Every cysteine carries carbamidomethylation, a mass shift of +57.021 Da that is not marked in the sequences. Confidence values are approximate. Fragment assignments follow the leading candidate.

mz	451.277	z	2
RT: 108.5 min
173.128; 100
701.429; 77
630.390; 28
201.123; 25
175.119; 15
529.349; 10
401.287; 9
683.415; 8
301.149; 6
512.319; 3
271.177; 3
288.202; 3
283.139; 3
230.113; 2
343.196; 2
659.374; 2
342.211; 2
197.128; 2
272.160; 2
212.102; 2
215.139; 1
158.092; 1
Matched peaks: 175.119 y1, 288.202 y2, 401.287 y3, 529.349 y4, 630.390 y5, 701.429 y6, 201.123 b2, 272.160 b3, 158.092 y1-NH3, 271.177 y2-NH3, 512.319 y4-NH3, 683.415 y6-H2O, 342.211 y6-H2O^2, 173.128 a2, 212.102 internal-TQ-H2O, 230.113 internal-TQ, 283.139 internal-ATQ-H2O, 301.149 internal-ATQ, 343.196 internal-TQL
Best candidate: SLATQLIR, probability 99%
Modified residues: none
Intensity explained: 98%
Measured neutral mass: 900.539 Da
Residues whose order the peaks leave open: S1-L2

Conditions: Field populations of the nitrogen-fixing cyanobacterium Trichodesmium were sampled over a diel cycle in the subtropical Atlantic to follow day-night oscillations of the proteome. Colonies were collected in biological triplicate at several time points, and the study asks how photosynthesis and nitrogen fixation can occur together during the day. Proteolytic enzyme: trypsin. Mass spectrometer: Q Exactive HF.